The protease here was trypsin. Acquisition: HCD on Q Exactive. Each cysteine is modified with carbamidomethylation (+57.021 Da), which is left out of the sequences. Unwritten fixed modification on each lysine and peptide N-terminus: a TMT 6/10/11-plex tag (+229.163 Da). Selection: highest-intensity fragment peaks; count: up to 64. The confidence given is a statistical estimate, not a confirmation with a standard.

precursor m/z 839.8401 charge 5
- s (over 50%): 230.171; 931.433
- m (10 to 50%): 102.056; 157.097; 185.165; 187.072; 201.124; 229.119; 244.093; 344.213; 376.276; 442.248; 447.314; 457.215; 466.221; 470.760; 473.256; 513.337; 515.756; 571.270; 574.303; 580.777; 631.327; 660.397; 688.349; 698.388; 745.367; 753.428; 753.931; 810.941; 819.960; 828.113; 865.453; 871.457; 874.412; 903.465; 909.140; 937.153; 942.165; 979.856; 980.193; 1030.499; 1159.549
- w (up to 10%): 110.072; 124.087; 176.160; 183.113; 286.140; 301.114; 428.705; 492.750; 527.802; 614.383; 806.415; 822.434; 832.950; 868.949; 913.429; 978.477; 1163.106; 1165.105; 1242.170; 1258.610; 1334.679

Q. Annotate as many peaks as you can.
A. y1 +K = 376.276; y2 +H = 513.337; y3 +T = 614.383; y7++ = 660.397; y9++ +GE = 753.428; y10++ +D = 810.941; y12+++ +KD = 698.388; y15+++ +PYE = 828.113; y17+++ +NE = 909.140; y18+++ +V = 942.165; y19+++ +L = 979.856; b1 +N = 344.213; b2 +E = 473.256; b3 +T = 574.303; b4 +G = 631.327; b5 +G = 688.349; b6 +G = 745.367; b7 +E = 874.412; b8 +G = 931.433; b9 +V = 1030.499; b10 +E = 1159.549; b11 +V = 1258.610; b8-H2O = 913.429; GV internal = 157.097; GE internal = 187.072; VE-CO internal = 201.124; VE internal = 229.119; NE internal = 244.093; EGV internal = 286.140; GGGE internal = 301.114; Imm-E = 102.056; Imm-H = 110.072; cleaved tag = 230.171; y9++ iso1 = 753.931; y19+++ iso1 = 980.193

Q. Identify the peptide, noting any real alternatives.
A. NETGGGEGVEVLVNEPYEKDDGEKGQYTHK
Match confidence: almost certain
Lower-ranked matches: n/a